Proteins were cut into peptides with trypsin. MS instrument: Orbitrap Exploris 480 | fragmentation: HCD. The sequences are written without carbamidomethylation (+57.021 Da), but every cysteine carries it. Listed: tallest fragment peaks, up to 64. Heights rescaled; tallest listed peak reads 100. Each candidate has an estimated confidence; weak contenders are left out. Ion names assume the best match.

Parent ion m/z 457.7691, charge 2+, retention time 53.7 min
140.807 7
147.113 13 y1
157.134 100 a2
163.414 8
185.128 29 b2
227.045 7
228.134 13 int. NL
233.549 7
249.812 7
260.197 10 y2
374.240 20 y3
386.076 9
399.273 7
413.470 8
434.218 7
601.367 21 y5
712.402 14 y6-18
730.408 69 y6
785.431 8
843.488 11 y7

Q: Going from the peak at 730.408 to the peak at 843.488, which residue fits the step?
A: The step is 113.080; leucine or isoleucine (L/I) has residue mass 113.084 and matches it.

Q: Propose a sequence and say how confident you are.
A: {"ALENLNLK": "high, 99%"}

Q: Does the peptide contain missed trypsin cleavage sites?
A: Missed sites: 0.

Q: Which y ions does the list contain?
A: y1, y2, y3, y5, y6 and y7.